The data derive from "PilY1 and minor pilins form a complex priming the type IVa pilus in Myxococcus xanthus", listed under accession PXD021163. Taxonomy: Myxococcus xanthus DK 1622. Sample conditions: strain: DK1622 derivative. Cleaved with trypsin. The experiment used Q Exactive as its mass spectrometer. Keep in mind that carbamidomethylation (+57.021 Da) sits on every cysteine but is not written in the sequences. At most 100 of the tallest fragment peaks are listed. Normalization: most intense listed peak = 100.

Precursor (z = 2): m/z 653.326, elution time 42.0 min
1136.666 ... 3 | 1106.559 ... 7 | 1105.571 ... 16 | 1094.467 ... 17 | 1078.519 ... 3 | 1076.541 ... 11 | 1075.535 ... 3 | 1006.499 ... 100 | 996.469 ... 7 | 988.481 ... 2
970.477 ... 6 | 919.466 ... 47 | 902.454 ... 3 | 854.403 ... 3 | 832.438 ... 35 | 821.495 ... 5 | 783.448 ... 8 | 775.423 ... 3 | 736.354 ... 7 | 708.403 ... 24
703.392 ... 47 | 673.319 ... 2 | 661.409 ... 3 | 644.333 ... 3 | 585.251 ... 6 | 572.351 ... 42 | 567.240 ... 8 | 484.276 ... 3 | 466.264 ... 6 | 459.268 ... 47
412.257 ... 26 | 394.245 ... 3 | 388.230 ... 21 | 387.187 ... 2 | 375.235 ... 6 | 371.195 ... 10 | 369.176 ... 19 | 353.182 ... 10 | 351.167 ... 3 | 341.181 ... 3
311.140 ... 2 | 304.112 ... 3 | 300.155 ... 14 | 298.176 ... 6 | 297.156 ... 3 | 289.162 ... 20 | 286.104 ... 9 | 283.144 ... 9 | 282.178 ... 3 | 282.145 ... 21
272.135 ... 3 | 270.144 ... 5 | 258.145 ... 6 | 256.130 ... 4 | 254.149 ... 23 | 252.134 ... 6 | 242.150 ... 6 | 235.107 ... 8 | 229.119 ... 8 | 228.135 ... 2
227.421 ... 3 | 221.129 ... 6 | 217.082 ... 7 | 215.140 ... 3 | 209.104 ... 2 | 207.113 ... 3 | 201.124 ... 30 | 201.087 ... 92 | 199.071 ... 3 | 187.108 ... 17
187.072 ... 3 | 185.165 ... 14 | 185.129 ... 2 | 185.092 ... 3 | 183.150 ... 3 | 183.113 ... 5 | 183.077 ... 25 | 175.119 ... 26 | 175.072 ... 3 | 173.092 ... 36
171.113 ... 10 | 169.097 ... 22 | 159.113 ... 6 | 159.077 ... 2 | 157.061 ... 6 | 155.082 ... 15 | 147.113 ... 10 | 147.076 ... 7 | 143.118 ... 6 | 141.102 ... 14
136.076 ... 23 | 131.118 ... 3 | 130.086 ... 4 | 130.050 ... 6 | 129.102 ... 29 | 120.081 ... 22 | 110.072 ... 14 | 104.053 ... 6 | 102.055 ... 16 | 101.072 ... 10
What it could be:
1) EAVSSEMLAVNR, probability 0.99
Mods: none | Elemental formula: C53H92N16O20S | Calculated monoisotopic mass: 1304.6395 Da | Intensity explained: 60% | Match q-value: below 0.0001 | From protein: Transglycosylase SLT domain protein (MXAN_3344, Q1D731) | Protein positions: 573-584 | Species: Myxococcus xanthus | Residues the ladder does not order: E1-A2
Assignments:
175.12: y1
289.16: y2
388.23: y3
459.27: y4
572.35: y5
703.39: y6
832.44: y7
919.47: y8
1006.50: y9
1105.57: y10
201.09: b2
300.16: b3
387.19: b4
272.14: y2-NH3
988.48: y9-H2O
183.08: b2-H2O
282.15: b3-H2O
369.18: b4-H2O
585.25: b6-H2O
102.06: a1
173.09: a2
143.12: internal AV-CO
147.08: internal SS-CO
157.06: internal SS-H2O
159.11: internal VS-CO
169.10: internal VS-H2O
171.11: internal AV
175.07: internal SS
185.13: internal LA
187.11: internal VS
199.07: internal SE-H2O
217.08: internal SE
258.15: internal AVS
286.10: internal SSE-H2O
304.11: internal SSE
104.05: imm M